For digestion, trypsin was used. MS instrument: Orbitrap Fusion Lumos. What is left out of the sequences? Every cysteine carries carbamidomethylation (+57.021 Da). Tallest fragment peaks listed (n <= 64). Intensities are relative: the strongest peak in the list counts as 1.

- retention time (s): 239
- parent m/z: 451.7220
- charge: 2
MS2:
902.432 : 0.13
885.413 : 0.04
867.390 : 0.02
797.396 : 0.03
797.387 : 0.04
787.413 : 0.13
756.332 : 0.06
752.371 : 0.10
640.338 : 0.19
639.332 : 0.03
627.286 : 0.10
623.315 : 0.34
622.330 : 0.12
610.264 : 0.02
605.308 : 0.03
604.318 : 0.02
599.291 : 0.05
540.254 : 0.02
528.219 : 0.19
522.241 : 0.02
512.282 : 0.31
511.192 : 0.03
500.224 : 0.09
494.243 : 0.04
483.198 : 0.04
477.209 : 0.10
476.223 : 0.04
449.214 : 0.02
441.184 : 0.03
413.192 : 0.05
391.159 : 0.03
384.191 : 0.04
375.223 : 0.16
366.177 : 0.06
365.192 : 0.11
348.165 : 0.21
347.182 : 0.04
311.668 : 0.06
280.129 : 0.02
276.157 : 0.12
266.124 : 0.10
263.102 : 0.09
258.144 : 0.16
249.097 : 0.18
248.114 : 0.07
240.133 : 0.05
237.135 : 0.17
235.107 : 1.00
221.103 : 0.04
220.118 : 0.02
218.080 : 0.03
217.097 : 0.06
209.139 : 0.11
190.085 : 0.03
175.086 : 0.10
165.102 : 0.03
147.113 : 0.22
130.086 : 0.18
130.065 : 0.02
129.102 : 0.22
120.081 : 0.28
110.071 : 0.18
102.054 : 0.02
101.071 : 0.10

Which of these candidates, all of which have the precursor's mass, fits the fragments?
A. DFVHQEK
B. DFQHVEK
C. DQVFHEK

Candidate B. Ion matches (b and y): 7 for A, 11 for B and 5 for C.

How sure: 99%
Assignments: 235.11 is a2 | 623.32 is y5-NH3 | 512.28 is y4 | 120.08 is immonium F | 129.10 is y1-H2O | 147.11 is y1 | 348.17 is int HVE-H2O | 528.22 is b4 | 640.34 is y5 | 130.09 is y1-NH3 | 110.07 is immonium H | 237.14 is int HV | 375.22 is y3 | 258.14 is y2-H2O | 902.43 is parent | 787.41 is y6 | 622.33 is y5-H2O | 276.16 is y2 | 365.19 is int QHV | 209.14 is int HV-CO | 101.07 is immonium Q | 627.29 is b5 | 266.12 is int QH | 500.22 is a4 | 263.10 is b2 | 756.33 is b6 | 366.18 is int HVE | 311.67 is y5-H2O²⁺ | 413.19 is int FQH | 599.29 is a5 | 391.16 is b3 | 511.19 is b4-NH3 | 610.26 is b5-NH3 | 102.05 is immonium E